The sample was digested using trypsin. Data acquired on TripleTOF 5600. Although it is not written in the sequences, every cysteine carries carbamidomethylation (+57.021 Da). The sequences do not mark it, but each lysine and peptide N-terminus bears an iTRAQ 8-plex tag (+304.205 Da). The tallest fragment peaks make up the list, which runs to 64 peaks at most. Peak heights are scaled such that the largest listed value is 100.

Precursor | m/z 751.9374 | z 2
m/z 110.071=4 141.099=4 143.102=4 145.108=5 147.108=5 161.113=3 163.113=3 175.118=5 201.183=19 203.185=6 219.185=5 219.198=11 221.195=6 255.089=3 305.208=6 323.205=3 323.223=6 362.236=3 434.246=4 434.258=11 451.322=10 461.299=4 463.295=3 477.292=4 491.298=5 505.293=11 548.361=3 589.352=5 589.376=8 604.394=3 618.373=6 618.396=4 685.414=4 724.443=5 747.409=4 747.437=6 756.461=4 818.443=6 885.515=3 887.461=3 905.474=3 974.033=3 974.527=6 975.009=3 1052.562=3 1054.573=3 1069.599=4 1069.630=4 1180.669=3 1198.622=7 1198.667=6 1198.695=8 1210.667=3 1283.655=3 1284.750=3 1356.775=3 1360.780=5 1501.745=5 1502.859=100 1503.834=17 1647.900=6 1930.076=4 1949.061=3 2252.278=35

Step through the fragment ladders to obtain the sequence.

For precursor m/z 751.9374 and charge 2+: neutral mass 1501.860 Da.

From a start of water plus a proton (19.018), the y ions read from the C-terminal end:
y1 451.322: +432.304 = K(+304.21)
y3 685.414: +234.092 = tentatively A + Y, or F + S, or H + P, order unknown
y4 756.461: +71.047 = A
y5 885.515: +129.054 = E
y7 1069.630: +184.115 = tentatively A + L/I, order unknown
Beyond the last y ion, up to the whole peptide (MH+): 433.24 = E with the terminal +304.21

We read the b series from the N-terminus, starting from a proton (1.007):
b1 434.258: +433.251 = E with the terminal +304.21
b2 505.293: +71.035 = A
b3 618.373: +113.080 = L/I
b4 747.409: +129.036 = E
b5 818.443: +71.034 = A
b6 905.474: +87.031 = S
b7 1052.562: +147.088 = F
What is left from the last b ion to MH+ less water: 432.29 = K(+304.21)

The spectrum is assigned to EAIEASFK, calculated mass 1501.860 Da. Caveat: nothing in these steps tells L from I.

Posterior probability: 99%
Fragment annotation:
y5-H2O(2+) 434.246
b1 434.258
y1 451.322
a2 477.292
b2 505.293
b3 618.373
y3 685.414
b4 747.409
y4 756.461
b5 818.443
y5 885.515
b6-H2O 887.461
b6 905.474
b7 1052.562
y7 1069.630